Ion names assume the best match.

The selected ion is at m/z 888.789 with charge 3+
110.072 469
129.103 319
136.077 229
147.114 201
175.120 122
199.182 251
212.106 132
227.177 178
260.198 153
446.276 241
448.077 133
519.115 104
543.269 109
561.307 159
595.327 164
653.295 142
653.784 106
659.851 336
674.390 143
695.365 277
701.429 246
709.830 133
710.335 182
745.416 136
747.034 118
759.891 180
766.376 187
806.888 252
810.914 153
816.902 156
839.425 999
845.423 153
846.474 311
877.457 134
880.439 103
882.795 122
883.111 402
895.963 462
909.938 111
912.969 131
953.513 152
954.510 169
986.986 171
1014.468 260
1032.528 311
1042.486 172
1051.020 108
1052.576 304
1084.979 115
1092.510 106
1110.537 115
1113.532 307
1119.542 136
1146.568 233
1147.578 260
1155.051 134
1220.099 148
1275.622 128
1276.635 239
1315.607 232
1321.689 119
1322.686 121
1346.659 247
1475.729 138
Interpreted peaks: 175.120 y1, 446.276 y4, 561.307 y5, 674.390 y6, 745.416 y7, 846.474 y8, 1032.528 y10, 1146.568 y11, 1275.622 y12, 1346.659 y13, 806.888 y15++, 912.969 y17++, 1051.020 y19++, 1119.542 y20++, 1155.051 y21++, 227.177 b2, 953.513 b8, 1052.576 b9, 595.327 b10++, 659.851 b11++, 695.365 b12++, 759.891 b13++, 816.902 b14++, 845.423 b15++, 909.938 b16++, 1042.486 y19-NH3++, 1110.537 y20-H2O++, 986.986 b18-H2O++, 199.182 a2, 883.111 precursor-NH3+++, 110.072 imm H, 954.510 b8 13C, 1147.578 y11 13C
Leading candidate: LLEAHEFIVHEAENGETALDAISR, confident
Modifications: none | Elemental formula: C116H182N32O40 | Monoisotopic mass: 2663.3191 Da | Intensity explained: 52% | Cleavages seen: 19 of 23

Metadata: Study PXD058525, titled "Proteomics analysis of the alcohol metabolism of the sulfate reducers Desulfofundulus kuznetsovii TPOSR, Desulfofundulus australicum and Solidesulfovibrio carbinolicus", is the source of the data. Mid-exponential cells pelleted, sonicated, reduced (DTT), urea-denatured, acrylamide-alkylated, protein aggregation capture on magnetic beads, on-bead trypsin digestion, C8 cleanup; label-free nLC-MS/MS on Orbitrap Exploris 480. Sample conditions: material: cells; genotype: wild type; treatment: electron donor: methanol; dose: 20 mM; medium: sulfate basal medium with cobalt and vitamin B12; time: mid-exponential phase. Proteins were subjected to digestion with trypsin. Mass spectrometer Orbitrap Exploris 480, fragmentation HCD.